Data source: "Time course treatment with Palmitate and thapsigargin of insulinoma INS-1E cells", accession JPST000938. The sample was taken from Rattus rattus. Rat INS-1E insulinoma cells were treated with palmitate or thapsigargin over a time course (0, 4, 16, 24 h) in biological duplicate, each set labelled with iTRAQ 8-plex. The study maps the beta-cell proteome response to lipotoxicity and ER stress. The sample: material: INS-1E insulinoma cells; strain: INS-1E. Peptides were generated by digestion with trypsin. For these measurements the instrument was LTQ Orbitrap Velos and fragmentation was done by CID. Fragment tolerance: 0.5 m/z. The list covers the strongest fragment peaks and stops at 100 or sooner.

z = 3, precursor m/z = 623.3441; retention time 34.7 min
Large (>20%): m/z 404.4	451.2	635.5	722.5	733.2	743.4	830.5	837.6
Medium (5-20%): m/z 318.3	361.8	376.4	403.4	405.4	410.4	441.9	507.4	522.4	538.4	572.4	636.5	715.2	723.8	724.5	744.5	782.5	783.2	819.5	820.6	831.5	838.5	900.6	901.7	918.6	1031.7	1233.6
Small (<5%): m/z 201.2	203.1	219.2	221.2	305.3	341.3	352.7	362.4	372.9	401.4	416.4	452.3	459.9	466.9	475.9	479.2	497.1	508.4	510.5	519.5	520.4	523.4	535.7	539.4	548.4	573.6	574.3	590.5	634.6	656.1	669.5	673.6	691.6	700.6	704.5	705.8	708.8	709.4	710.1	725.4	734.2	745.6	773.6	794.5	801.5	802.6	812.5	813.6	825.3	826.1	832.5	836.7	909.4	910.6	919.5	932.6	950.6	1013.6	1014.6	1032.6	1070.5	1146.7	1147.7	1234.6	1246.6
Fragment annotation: 538.4 [y2 +SK(+304.21)], 635.5 [y3 +P], 318.3 [y3^2], 722.5 [y4 +S], 361.8 [y4^2], 837.6 [y5 +D], 950.6 [y6 +L], 475.9 [y6^2], 733.2 [y12^2], 404.4 [b1 +(+304.21)-V], 572.4 [b3 +PA], 416.4 [b6^2 +GDS], 918.6 [b7 +S], 1031.7 [b8 +L], 1146.7 [b9 +D], 1233.6 [b10 +S], 709.4 [b12^2 +PS], 819.5 [y5-H2O], 932.6 [y6-H2O], 900.6 [b7-H2O], 507.4 [b8-H2O^2], 376.4 [a1], 405.4 [b1+i], 539.4 [y2+i], 636.5 [y3+i], 838.5 [y5+i], 901.7 [b7-H2O+i], 919.5 [b7+i], 1032.6 [b8+i], 1147.7 [b9+i], 1234.6 [b10+i]
Peptide call: (+304.21)-VPAGDSSLDSPSK(+304.21)
Certainty: 0.99
Modified residues: an iTRAQ 8-plex tag on the N-terminus and an iTRAQ 8-plex tag on K13 | Precursor error: -2.3 ppm | Matched intensity: 58% | Bonds covered: 9 of 12 | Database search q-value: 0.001